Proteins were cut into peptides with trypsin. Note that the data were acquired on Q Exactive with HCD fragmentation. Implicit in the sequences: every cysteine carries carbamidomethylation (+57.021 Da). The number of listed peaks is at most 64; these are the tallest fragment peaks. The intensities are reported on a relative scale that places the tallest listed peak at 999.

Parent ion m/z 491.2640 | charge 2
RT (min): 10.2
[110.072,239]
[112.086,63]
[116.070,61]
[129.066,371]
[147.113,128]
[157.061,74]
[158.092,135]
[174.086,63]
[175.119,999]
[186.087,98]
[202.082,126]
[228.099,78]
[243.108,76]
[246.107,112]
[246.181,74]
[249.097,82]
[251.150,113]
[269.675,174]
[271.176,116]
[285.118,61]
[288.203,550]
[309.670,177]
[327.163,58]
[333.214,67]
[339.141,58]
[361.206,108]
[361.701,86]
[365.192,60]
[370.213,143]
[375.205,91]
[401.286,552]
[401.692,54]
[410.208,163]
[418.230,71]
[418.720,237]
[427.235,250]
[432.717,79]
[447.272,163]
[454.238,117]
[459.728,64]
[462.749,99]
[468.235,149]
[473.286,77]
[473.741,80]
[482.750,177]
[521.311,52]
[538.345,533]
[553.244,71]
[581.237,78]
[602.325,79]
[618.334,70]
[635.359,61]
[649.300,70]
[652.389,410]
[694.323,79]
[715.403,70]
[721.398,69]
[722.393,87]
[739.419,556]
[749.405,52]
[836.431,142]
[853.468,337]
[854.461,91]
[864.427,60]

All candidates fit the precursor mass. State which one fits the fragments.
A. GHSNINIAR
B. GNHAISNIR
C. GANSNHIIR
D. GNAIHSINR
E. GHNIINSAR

Selected: C, GANSNHIIR. Matching the b and y ions to the spectrum gives 3 for A, 4 for B, 15 for C, 5 for D and 2 for E.

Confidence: high, 99%
Peaks accounted for:
- imm H, 110.072
- imm R-NH3, 112.086
- b2, 129.066
- y1-NH3, 158.092
- int NS-CO, 174.086
- y1, 175.119
- int AN, 186.087
- int NS, 202.082
- b3, 243.108
- int HI, 251.150
- y4++, 269.675
- y2-NH3, 271.176
- y2, 288.203
- int SNH, 339.141
- y6-H2O++, 361.206
- y6-NH3++, 361.701
- int NHI, 365.192
- y6++, 370.213
- y3, 401.286
- y7-H2O++, 418.230
- y7-NH3++, 418.720
- y7++, 427.235
- y8-NH3++, 454.238
- y8++, 462.749
- p-NH3++, 482.750
- y4, 538.345
- a6, 553.244
- b6, 581.237
- y5-NH3, 635.359
- y5, 652.389
- b7, 694.323
- y6-NH3, 722.393
- y6, 739.419
- y7-NH3, 836.431
- y7, 853.468